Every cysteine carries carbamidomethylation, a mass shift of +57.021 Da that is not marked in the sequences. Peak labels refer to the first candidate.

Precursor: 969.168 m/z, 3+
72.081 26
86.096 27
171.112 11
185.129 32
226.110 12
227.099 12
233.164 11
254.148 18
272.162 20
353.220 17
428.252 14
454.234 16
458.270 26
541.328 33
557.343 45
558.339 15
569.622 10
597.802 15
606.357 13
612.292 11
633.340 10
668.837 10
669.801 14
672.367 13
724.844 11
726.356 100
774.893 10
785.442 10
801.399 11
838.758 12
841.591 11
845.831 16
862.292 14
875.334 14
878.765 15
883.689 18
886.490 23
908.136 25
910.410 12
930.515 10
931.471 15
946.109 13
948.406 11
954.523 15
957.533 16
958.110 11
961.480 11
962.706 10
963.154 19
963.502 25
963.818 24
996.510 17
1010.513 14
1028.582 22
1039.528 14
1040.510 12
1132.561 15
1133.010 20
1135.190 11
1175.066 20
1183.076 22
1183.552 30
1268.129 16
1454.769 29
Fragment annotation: 72.081 is V immonium, 86.096 is L/I immonium, 171.112 is int GI, 185.129 is b2, 254.148 is b3-18, 272.162 is b3, 353.220 is b4-18, 428.252 is b5, 458.270 is y4, 541.328 is b6, 557.343 is y5, 672.367 is y6, 785.442 is y7, 886.490 is y8, 931.471 is y29^3+, 954.523 is b11-18, 957.533 is y9, 963.154 is precursor-18^3+, 963.502 is precursor-17^3+, 1028.582 is y10, 1039.528 is y21^2+, 1132.561 is y23^2+, 1183.076 is y24^2+, 1268.129 is y26^2+, 1454.769 is y14
Best match: LASVGITSVSGLAAADPSEIAATIDVPVSR, carrying a calcium ion in place of two protons (+37.947 Da) at an undetermined site
ID confidence: 90%
Source protein: Poly(3-hydroxyalkanoate) polymerase subunit PhaC (phaC, I3R9Z4)
Observed mass: 2904.482 Da

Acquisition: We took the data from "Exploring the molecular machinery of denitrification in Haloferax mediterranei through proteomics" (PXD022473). Derived from Haloferax mediterranei ATCC 33500. Sample details: strain: R-4 (ATCC 33500); material: membrane fraction (detergent micelles); genotype: wild type; treatment: anaerobic with 50 mM nitrate (denitrifying); time: 6 days anaerobic incubation; medium: 20% salt water with 0.5% yeast extract; extract: Triton X-100 solubilised membrane proteins; method: reversed-phase peptide LC, positive ESI QTOF, Auto MS/MS. Protein digestion was performed with trypsin. Fragmentation = CID.